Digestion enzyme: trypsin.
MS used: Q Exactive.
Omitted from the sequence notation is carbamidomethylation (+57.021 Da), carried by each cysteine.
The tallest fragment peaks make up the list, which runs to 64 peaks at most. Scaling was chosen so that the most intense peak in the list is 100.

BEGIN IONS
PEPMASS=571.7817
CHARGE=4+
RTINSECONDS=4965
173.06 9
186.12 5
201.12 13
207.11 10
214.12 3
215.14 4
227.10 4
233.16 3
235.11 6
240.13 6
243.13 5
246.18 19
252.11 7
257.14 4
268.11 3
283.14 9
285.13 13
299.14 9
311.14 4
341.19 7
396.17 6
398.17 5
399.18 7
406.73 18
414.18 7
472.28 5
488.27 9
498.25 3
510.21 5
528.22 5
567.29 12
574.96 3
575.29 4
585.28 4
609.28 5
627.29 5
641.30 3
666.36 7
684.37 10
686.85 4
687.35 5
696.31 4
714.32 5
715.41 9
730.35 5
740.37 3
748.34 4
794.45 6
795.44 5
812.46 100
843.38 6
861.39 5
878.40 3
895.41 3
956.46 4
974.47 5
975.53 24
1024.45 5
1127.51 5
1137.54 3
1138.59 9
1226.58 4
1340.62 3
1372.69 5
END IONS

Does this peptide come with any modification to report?
No reportable modification.

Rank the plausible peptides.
{"GDIEFHNVSFYYPSRPEVK": "secure"}

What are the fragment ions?
246.18: y(2)
472.28: y(4)
715.41: y(6)
812.46: y(7)
406.73: y(7)++
975.53: y(8)
488.27: y(8)++
1138.59: y(9)
1372.69: y(11)
686.85: y(11)++
574.96: y(14)+++
173.06: b(2)
794.45: y(7)-H2O
795.44: y(7)-NH3
398.17: b(7)-H2O++
186.12: internal-NV-CO
207.11: internal-SF-CO
214.12: internal-NV
215.14: internal-IE-CO
227.10: internal-PE
235.11: internal-SF
243.13: internal-IE
252.11: internal-HN
257.14: internal-FH-CO
283.14: internal-FY-CO
285.13: internal-FH
311.14: internal-FY
341.19: internal-PSR
396.17: internal-EFH-H2O
399.18: internal-FHN
414.18: internal-EFH
498.25: internal-FHNV
528.22: internal-EFHN
567.29: internal-PSRPE
666.36: internal-PSRPEV
575.29: y(14)+++ M+1
687.35: y(11)++ M+1

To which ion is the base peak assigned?
You are looking at y(7) at m/z 812.46, which corresponds to the last 7 residues (PSRPEVK), charge 1+.